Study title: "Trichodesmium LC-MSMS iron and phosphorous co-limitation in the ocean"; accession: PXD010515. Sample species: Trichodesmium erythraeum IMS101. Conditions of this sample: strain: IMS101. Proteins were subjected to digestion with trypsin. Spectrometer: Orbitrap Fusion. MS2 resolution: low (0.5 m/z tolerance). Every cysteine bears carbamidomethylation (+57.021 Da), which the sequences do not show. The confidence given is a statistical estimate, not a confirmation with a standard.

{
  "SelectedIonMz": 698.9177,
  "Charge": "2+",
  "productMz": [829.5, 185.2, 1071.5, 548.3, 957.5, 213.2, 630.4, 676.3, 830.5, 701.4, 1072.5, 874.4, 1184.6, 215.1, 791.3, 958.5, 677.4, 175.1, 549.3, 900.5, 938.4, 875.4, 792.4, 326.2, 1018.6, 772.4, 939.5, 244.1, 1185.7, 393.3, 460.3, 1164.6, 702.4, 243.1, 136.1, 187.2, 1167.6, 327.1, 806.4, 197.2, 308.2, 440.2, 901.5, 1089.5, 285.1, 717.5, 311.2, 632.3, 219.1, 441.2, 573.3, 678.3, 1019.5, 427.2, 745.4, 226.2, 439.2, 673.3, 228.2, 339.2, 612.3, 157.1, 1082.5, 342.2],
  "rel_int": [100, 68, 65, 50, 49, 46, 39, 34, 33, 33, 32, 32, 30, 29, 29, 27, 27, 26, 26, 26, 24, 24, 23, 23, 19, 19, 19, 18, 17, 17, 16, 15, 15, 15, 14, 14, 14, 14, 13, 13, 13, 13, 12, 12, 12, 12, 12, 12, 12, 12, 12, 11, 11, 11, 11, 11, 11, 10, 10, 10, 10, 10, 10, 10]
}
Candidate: IVINGAGAAGIAITR
Confidence: 0.99
Elemental formula: C61H109N19O18; Monoisotopic mass: 1395.8198 Da; Precursor mass error: +0.8 ppm; Intensity explained: 54%; Bonds covered: 11 of 14; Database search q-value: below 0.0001; From protein: Malate dehydrogenase (Oxaloacetate decarboxylating) (Tery_3983, Q10XL6); Residues: 266-280; Taxon: Trichodesmium erythraeum; Precursor neutral mass: 1395.821 Da
Peak assignments:
y1-H2O 157.1
y1 175.1
a2 185.2
b2 213.2
b3-H2O 308.2
b3 326.2
b4 440.2
y4 460.3
y5 573.3
y6-H2O 612.3
y6 630.4
y7 701.4
y7 isotope 702.4
y8 772.4
b10-H2O 806.4
y9 829.5
y9 isotope 830.5
y10 900.5
y10 isotope 901.5
y11 957.5
y11 isotope 958.5
y12 1071.5
y12 isotope 1072.5
y13-NH3 1167.6
y13 1184.6
y13 isotope 1185.7